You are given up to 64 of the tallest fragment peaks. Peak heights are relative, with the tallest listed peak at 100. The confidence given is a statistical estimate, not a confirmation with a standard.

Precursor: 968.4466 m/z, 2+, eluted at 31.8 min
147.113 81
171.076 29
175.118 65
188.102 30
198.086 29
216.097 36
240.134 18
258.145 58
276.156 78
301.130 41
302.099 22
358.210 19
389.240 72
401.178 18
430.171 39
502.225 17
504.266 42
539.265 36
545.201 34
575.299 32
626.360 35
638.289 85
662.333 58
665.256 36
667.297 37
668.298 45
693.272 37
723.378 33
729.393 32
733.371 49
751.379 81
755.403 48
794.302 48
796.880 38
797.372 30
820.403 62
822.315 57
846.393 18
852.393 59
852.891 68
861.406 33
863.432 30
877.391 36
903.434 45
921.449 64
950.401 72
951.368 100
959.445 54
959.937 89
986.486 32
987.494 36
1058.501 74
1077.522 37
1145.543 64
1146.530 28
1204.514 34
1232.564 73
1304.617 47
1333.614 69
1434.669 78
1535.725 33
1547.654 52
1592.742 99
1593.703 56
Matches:
#1 NTQGTTTSSHTSASADIEK: 99%
Calculated monoisotopic mass: 1934.8817 Da
Error: -1.6 ppm
Explained intensity: 53%
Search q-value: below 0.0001
Protein match: Microtubule-actin cross-linking factor 1, isoforms 1/2/3/4 (Macf1, Q9QXZ0)
Residues: 1444-1462
Taxon: Mus musculus
Neutral mass: 1934.879 Da
Order taken from the database: N1-T2
Assigned peaks: 1592.742 [y16], 959.937 [prec-NH3++], 147.113 [y1], 276.156 [y2], 1434.669 [y14], 1058.501 [y10], 1232.564 [y12], 389.240 [y3], 1333.614 [y13], 852.891 [y17-NH3++ isotope], 921.449 [y9], 1145.543 [y11], 820.403 [y8], 852.393 [y17-NH3++], 258.145 [y2-H2O], 662.333 [y6], 959.445 [prec-H2O++], 1547.654 [b16], 733.371 [y7], 903.434 [y9-H2O], 504.266 [y4], 796.880 [y16++], 216.097 [b2], 1535.725 [y15], 575.299 [y5], 188.102 [a2], 198.086 [b2-H2O], 401.178 [b4], 502.225 [b5]

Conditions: The sample comes from Mus musculus. The protein sample was treated with trypsin for digestion. Spectra from Q Exactive Plus, fragmentation method HCD.